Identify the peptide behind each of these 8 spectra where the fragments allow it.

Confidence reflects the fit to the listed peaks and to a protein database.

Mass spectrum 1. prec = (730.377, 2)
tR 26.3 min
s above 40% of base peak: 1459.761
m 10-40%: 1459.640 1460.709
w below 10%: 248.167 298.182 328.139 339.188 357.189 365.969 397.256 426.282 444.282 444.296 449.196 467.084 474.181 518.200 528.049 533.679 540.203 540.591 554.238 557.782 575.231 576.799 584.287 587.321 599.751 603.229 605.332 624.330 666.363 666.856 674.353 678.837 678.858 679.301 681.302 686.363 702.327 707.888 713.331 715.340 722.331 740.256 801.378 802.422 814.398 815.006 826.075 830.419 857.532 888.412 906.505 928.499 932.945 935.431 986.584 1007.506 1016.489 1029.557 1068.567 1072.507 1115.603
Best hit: (cam)-ASEEEKWVPVTK
Probability correct: 0.20
Competing matches: ASE(cam)EEKWVPVTK 0.10
The peaks do not settle the modification site.
Precursor neutral mass: 1458.739 Da
Fragment matches for the first candidate: [(444.282, "y4"), (857.532, "y7 +KWV"), (986.584, "y8 +E"), (1115.603, "y9 +E"), (474.181, "b4"), (603.229, "b5 +E"), (575.231, "a5")]

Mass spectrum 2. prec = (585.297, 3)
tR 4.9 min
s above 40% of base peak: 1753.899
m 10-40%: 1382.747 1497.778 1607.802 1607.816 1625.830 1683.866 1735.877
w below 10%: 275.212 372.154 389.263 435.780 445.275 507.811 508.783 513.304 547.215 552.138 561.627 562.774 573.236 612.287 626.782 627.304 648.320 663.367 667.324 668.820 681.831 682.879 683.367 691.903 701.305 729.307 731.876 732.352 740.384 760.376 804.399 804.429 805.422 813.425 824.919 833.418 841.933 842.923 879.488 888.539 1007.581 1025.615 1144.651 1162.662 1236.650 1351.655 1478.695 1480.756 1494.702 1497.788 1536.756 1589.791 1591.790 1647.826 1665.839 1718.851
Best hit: AGQN(deam)GYHHRTELNKK
Probability correct: 0.98
Chemical formula: C74H116N26O24
Precursor neutral mass: 1752.869 Da
Residues the ladder does not order: R9-E11, L12-N13
Fragment matches: [(275.212, "y2 +KK"), (888.539, "y7"), (513.304, "y8++ +H"), (1162.662, "y9 +H"), (663.367, "y10++ +Y"), (1382.747, "y11 +G"), (1497.778, "y12 +N(deam)"), (1625.830, "y13 +Q"), (813.425, "y13++"), (841.933, "y14++ +G"), (561.627, "y14+++"), (372.154, "b4"), (729.307, "b7 +GYH"), (626.782, "b11++"), (1607.802, "b14 +LNK"), (804.399, "b14++"), (1007.581, "y8-H2O"), (1144.651, "y9-H2O"), (682.879, "y11-H2O++"), (683.367, "y11-NH3++"), (1480.756, "y12-NH3"), (740.384, "y12-H2O++"), (1607.816, "y13-H2O"), (1665.839, "y14-NH3"), (833.418, "y14-NH3++"), (1589.791, "b14-H2O"), (1753.899, "prec")]

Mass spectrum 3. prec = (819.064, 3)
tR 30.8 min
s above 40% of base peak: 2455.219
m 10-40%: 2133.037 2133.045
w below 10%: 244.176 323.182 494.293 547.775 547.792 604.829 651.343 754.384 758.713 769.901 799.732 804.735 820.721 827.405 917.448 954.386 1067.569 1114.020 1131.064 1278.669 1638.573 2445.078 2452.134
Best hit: (cam)-HKGSFETIHIQDSTGHEFATR
Probability correct: 0.15
Competing matches: H(cam)KGSFETIHIQDSTGHEFATR 0.15; HK(cam)GSFETIHIQDSTGHEFATR 0.05
The peaks do not settle the modification site.
Precursor neutral mass: 2454.170 Da
Fragment matches for the first candidate: [(2133.037, "y19"), (1131.064, "y20++ +K"), (323.182, "b2 +(cam)-HK"), (547.775, "b9++")]

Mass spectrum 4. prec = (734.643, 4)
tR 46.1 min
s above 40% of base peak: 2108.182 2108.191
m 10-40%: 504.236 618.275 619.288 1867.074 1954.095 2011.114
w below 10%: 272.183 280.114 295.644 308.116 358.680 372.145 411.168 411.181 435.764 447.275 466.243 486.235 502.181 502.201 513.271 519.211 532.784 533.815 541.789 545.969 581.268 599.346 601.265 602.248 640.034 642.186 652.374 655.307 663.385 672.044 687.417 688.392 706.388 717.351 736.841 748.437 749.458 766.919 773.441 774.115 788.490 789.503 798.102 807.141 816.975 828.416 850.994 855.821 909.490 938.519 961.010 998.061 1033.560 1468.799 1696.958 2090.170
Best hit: NPC(cam)FVPIPGSGLTKLHDK(cam)ETGITQLR
Probability correct: 0.10
Competing matches: NPC(cam)FVPIPGSGLTKLH(cam)DKETGITQLR 0.10; NPC(cam)FVPIPGSGLTK(cam)LHDKETGITQLR 0.10
The peaks do not settle the modification site.
Precursor neutral mass: 2934.543 Da
Fragment matches for the first candidate: [(687.417, "y6"), (1696.958, "y14"), (1867.074, "y16 +GL"), (1954.095, "y17 +S"), (2011.114, "y18 +G"), (2108.182, "y19 +P"), (773.441, "y21+++ +PI"), (372.145, "b3 +NPC(cam)"), (519.211, "b4 +F"), (618.275, "b5 +V"), (828.416, "b7 +PI"), (1468.799, "b14"), (2090.170, "y19-H2O"), (502.181, "b4-NH3"), (504.236, "internal PC(cam)FV"), (513.271, "internal PGSGLT")]

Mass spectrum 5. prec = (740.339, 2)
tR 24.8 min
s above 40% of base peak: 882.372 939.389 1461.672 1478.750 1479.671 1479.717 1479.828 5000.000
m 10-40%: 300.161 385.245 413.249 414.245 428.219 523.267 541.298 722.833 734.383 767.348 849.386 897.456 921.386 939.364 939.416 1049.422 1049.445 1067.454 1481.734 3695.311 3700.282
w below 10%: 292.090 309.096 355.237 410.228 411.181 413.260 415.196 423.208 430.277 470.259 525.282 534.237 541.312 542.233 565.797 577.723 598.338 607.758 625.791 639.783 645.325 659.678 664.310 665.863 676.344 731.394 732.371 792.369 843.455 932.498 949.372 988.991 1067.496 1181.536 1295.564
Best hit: LADLQGDEDNAYR
Probability correct: 0.90
Chemical formula: C61H94N18O25
Precursor neutral mass: 1478.663 Da
Residues the ladder does not order: L1-A2, E8-D9, N10-R13
Fragment matches: [(523.267, "y4"), (767.348, "y6 +ED"), (882.372, "y7 +D"), (939.389, "y8 +G"), (1067.454, "y9 +Q"), (534.237, "y9++"), (1295.564, "y11 +DL"), (300.161, "b3 +LAD"), (413.249, "b4 +L"), (541.298, "b5 +Q"), (921.386, "y8-H2O"), (1049.422, "y9-H2O"), (639.783, "y11-NH3++"), (939.416, "b9-H2O"), (385.245, "a4")]

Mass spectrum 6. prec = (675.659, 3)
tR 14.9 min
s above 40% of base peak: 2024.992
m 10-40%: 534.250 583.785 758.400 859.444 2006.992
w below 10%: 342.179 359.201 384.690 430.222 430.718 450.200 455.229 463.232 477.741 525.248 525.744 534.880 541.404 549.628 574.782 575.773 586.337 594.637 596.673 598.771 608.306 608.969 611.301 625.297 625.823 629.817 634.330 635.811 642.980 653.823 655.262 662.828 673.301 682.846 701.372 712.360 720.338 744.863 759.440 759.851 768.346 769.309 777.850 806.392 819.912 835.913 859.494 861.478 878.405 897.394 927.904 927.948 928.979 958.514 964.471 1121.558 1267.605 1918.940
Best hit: VAKDHSEQGDVTGDNIRPS
Probability correct: 0.90
Chemical formula: C82H133N27O33
Precursor neutral mass: 2023.955 Da
Residues the ladder does not order: V1-A2, K3-D4, H5-E7, Q8-D10, N15-S19
Fragment matches: [(586.337, "y5"), (701.372, "y6 +D"), (758.400, "y7 +G"), (859.444, "y8 +T"), (430.222, "y8++"), (958.514, "y9 +V"), (629.817, "y12++ +QGD"), (806.392, "y15++ +HSE"), (927.948, "y17++ +KD"), (534.250, "b10++"), (583.785, "b11++ +V"), (1267.605, "b12 +T"), (662.828, "b13++ +G"), (720.338, "b14++ +D"), (342.179, "y3-NH3"), (878.405, "b8-NH3"), (525.248, "b10-H2O++"), (525.744, "b10-NH3++"), (574.782, "b11-H2O++"), (625.297, "b12-H2O++"), (653.823, "b13-H2O++"), (768.346, "b15-H2O++"), (2024.992, "prec")]

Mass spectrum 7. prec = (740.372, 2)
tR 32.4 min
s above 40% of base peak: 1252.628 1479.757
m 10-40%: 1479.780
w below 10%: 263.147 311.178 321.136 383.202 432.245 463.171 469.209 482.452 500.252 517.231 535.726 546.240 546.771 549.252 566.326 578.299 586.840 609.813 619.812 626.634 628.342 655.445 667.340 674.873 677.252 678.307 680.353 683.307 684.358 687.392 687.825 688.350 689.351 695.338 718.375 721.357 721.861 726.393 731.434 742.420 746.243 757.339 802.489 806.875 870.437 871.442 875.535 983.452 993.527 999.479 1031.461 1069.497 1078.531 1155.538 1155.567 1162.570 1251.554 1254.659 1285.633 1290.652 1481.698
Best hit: NLPGVELC(cam)H(cam)VER
Probability correct: 0.25
Competing matches: NLPGVELC(cam)HVE(cam)R 0.05
The peaks do not settle the modification site.
Precursor neutral mass: 1478.729 Da
Fragment matches for the first candidate: [(757.339, "y5"), (870.437, "y6 +L"), (999.479, "y7 +E"), (500.252, "y7++"), (1155.567, "y9 +GV"), (578.299, "y9++"), (1252.628, "y10 +P"), (1479.757, "prec")]

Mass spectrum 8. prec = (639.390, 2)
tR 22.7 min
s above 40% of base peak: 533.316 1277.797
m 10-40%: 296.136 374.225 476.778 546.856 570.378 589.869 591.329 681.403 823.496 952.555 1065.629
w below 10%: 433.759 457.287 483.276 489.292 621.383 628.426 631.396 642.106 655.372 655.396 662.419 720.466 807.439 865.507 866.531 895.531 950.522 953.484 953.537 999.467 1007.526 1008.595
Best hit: VILSTH(cam)LGRPK
Probability correct: 0.75
Precursor neutral mass: 1276.765 Da
Fragment matches: [(457.287, "y4"), (570.378, "y5 +L"), (865.507, "y7 +TH(cam)"), (476.778, "y8++ +S"), (1065.629, "y9 +L"), (533.316, "y9++"), (374.225, "y6-NH3++")]

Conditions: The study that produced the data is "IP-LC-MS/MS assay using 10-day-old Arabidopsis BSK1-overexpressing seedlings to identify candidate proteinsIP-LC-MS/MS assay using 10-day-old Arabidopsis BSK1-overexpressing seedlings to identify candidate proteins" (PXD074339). Sample from Arabidopsis thaliana. Sample details: material: seedlings; time: 10 days; extract: anti-GFP immunoprecipitation. Cleaved with trypsin. Instrument = timsTOF Pro; fragmentation = CID.